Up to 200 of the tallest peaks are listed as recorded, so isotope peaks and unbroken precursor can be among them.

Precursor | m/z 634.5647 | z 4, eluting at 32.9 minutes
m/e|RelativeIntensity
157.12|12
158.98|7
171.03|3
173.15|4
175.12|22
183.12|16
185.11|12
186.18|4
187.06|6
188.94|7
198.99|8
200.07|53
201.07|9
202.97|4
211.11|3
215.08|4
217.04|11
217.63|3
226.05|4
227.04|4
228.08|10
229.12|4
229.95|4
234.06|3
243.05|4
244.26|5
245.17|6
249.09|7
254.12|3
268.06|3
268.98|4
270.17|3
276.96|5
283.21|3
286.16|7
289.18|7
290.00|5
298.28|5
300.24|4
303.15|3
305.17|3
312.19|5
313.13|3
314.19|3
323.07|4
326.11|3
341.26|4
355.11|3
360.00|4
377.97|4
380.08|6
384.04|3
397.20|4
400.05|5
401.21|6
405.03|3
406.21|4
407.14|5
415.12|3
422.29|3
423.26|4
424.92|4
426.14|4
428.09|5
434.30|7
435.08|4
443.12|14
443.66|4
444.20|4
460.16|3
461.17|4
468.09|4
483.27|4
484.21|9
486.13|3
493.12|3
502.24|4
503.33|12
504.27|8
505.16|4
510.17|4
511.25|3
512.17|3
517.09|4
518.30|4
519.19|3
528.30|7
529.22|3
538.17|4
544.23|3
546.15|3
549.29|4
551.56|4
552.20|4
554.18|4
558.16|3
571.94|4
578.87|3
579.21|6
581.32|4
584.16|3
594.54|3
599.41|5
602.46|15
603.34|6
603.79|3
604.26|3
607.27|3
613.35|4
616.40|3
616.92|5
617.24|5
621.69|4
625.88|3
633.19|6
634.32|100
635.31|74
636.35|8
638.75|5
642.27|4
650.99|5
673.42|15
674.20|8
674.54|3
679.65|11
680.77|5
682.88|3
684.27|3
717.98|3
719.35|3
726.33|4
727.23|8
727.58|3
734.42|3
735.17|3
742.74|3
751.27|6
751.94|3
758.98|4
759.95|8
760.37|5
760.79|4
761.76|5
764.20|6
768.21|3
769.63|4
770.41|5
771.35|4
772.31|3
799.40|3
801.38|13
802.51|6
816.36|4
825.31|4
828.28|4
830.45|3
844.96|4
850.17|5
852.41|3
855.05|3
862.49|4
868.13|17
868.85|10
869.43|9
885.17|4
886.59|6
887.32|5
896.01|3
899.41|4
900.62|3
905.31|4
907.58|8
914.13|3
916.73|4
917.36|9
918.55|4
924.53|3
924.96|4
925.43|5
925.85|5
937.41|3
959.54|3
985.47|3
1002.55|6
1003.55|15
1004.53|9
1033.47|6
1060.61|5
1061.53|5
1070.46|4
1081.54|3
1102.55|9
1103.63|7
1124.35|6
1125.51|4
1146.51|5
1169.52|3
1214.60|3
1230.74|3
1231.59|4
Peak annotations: y1 175.12, y2 303.15, y4 503.33, y5 602.46, y6 673.42, y9 1003.55, y10 1102.55, y11 1230.74, y13^2 759.95, b2 228.08, b7 801.38, b19^2 1060.61, y1-H2O 157.12, y2-NH3 286.16, a2 200.07, y15^2 or b15^2 868.13, y5 M+1 603.34, b7 M+1 802.51, y9 M+1 1004.53, y10 M+1 1103.63
Possible identities:
#1 NLEDDTLSEC(cam)KQVSDKAVSLQR - 99%
Elemental formula: C103H175N31O41S
Share of listed intensity explained: 20%
Species: Homo sapiens
Order not shown by the fragments: N1-L2, E3-L7, S8-E9, C10-K11, S14-K16

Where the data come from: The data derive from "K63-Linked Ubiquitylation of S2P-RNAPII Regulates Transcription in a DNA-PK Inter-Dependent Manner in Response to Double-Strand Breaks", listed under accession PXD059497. Sample organism: Homo sapiens. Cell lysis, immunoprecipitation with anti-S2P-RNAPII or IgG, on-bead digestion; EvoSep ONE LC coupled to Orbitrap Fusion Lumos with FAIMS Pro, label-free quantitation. Recorded for this sample: strain: U2OS; material: cell lysate immunoprecipitate; treatment: neocarzinostatin; time: 2 h; antibody: control IgG; extract: immunoprecipitation, on-bead digestion. Protein digestion was performed with trypsin. How were the spectra acquired? On Orbitrap Fusion Lumos, using HCD. Fragment m/z values are accurate only to about 0.5.